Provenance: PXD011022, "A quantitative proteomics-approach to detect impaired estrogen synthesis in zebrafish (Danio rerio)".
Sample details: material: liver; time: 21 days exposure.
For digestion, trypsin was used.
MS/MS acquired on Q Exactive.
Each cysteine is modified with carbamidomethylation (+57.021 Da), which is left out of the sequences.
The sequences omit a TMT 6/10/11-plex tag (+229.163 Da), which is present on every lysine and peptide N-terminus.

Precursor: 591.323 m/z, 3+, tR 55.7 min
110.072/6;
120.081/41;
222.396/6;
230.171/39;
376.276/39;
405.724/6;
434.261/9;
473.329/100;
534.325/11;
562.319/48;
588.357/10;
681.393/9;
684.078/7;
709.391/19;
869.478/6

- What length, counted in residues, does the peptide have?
  Residues: 12.

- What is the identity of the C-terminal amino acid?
  K (lysine).

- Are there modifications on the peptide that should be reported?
  No, none.

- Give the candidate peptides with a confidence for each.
  FGQFTSSSLDPK
Confidence in the match: 99%

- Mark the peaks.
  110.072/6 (?);
120.081/41 (immonium F);
222.396/6 (?);
230.171/39 (tag ion);
376.276/39 (y1);
405.724/6 (?);
434.261/9 (b2);
473.329/100 (y2);
534.325/11 (a3);
562.319/48 (b3);
588.357/10 (y3);
681.393/9 (a4);
684.078/7 (?);
709.391/19 (b4);
869.478/6 (?)